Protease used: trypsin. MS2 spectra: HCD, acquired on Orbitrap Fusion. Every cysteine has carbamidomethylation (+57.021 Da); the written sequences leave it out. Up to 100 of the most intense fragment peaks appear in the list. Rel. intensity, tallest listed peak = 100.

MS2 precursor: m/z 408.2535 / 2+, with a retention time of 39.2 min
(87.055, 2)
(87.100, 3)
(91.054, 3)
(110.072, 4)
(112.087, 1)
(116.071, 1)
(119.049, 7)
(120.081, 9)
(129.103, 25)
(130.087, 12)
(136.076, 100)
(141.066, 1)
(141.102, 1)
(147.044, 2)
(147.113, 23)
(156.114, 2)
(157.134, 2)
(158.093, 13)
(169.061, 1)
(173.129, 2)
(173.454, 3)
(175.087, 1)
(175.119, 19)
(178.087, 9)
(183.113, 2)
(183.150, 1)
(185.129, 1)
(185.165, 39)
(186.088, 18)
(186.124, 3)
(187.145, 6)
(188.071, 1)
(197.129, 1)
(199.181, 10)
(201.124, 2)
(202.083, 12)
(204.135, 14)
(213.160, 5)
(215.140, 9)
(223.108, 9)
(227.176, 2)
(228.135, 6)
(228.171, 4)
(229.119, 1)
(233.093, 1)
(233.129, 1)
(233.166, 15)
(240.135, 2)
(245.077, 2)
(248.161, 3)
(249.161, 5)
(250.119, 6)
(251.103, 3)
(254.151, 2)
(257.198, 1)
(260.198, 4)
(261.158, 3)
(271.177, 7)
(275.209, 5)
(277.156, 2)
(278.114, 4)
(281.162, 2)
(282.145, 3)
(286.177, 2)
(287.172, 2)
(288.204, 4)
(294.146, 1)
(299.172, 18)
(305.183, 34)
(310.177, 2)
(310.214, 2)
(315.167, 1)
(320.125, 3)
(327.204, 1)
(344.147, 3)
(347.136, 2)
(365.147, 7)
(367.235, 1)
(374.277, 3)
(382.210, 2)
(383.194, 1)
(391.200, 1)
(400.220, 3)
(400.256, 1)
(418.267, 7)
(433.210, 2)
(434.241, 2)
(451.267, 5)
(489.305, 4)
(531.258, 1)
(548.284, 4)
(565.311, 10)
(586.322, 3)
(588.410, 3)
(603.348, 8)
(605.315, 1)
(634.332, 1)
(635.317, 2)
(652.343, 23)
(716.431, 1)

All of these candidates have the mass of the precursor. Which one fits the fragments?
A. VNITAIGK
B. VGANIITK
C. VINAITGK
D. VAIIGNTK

Option C: VINAITGK. Count of matched b and y ions: 5 for A, 4 for B, 9 for C and 3 for D.

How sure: high, 99%
Assignments: 87.055 -> immonium N, 129.103 -> y1-H2O, 130.087 -> y1-NH3, 147.113 -> y1, 185.165 -> a2, 186.124 -> y2-H2O, 201.124 -> y4-NH3^2, 204.135 -> y2, 213.160 -> b2, 286.177 -> int(AIT), 287.172 -> y3-H2O, 299.172 -> int(INA), 305.183 -> y3, 310.177 -> b3-NH3, 327.204 -> b3, 400.220 -> int(NAIT), 400.256 -> y4-H2O, 418.267 -> y4, 489.305 -> y5, 586.322 -> y6-NH3, 603.348 -> y6, 716.431 -> y7